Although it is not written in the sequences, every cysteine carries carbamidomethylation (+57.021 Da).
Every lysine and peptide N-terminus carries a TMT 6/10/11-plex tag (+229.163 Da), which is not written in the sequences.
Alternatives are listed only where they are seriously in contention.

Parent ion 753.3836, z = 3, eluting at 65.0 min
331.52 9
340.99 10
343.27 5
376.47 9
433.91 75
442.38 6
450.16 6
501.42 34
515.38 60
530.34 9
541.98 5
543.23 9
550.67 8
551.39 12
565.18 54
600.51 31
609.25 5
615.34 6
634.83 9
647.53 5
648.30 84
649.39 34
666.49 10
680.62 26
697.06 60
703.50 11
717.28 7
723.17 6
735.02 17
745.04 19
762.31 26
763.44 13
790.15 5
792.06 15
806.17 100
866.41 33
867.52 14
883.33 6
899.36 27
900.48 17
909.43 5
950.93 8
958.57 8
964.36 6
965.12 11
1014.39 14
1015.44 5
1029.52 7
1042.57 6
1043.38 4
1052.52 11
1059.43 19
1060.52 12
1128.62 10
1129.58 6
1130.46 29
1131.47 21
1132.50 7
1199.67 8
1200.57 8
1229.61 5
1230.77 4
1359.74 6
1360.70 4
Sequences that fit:
#1 LVTHADYVACHNPGYVGR | 0.99
Mods: only the fixed ones
Theoretical neutral mass: 2257.1265 Da
Error: +1.1 ppm
Explained intensity: 75%
Cleavages seen: 16 of 17
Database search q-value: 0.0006
Peptide ends: one end was not made by the enzyme
Peak annotations: 806.17: b12++; 648.30: y6+; 433.91: b6++; 697.06: y12++; 515.38: a3+; 649.39: y6+ iso1; 866.41: b6+; 600.51: b9++; 1130.46: y10+; 899.36: y8+; 762.31: y7+; 680.62: b10++; 1131.47: y10+ iso1; 1059.43: y9+; 900.48: y8+ iso1; 1014.39: b16++; 867.52: b6+ iso1; 763.44: y7+ iso1; 551.39: y5+; 1060.52: y9+ iso1; 1128.62: b8+; 340.99: b4++; 530.34: y9++; 543.23: b3+; 376.47: b5++; 958.57: y17++; 1199.67: b9+; 1029.52: b7+; 450.16: y8++; 1129.58: b8+ iso1; 964.36: b15++; 615.34: y11++; 1359.74: b10+; 442.38: b2+; 1042.57: b17++; 343.27: b1+; 1229.61: y11+; 1360.70: b10+ iso1; 1230.77: y11+ iso1

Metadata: Species of origin: Paratrimastix pyriformis. Experimental condition: material: cells; tmt channels: differential centrifugation subcellular fractions (LOPIT). Enzyme used for proteolysis: trypsin. Spectra from Orbitrap Fusion, fragmentation method CID. Low-resolution MS/MS; allow 0.5 m/z on fragment masses.